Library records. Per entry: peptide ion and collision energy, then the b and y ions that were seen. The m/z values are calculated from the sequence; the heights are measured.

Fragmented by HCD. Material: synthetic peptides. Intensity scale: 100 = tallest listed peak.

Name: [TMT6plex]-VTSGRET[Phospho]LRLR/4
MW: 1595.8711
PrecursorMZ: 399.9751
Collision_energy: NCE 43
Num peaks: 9
175.119 100 y1
222.656 5 y3++
279.198 39 y4++
288.203 49 y2
329.239 81 b1
365.724 17 b5++
430.286 27 b2
517.318 7 b3
574.340 9 b4

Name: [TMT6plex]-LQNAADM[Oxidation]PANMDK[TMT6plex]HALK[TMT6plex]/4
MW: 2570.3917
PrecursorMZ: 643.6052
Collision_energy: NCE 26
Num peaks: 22
352.243 23 y5+++
376.276 8 y1
471.313 8 b2
489.360 15 y2
527.860 15 y5++
528.310 54 y10+++
560.397 15 y3
577.321 23 y11+++
585.374 31 y6++
615.664 15 y12+++
639.343 69 y13+++
650.894 15 y7++
656.393 23 b4
671.341 8 b14+++
695.020 15 b15+++
707.916 54 y8++
727.430 15 b5
743.434 8 y9++
791.961 100 y10++
842.457 38 b6
922.992 8 y12++
989.492 23 b7

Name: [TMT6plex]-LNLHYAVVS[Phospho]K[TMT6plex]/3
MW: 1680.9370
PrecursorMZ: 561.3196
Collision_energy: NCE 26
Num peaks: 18
321.675 3 y3++
343.254 2 b1
354.224 80 b4++
371.209 2 y4++
376.276 10 y1
435.755 62 b5++
457.297 7 b2
471.274 100 b6++
488.259 3 y6++
520.808 42 b7++
543.274 13 y2
570.381 28 b3
642.343 5 y3
707.440 14 b4
741.411 4 y4
812.448 4 y5
870.503 1 b5
975.511 1 y6

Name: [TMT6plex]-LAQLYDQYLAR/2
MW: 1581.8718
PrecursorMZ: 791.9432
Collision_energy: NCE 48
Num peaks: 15
175.119 87 y1
246.156 19 y2
343.254 73 b1
359.240 10 y3
414.291 59 b2
522.303 10 y4
542.350 100 b3
650.362 55 y5
655.434 48 b4
765.389 5 y6
818.497 9 b5
928.452 4 y7
933.524 28 b6
1061.583 5 b7
1240.632 3 y10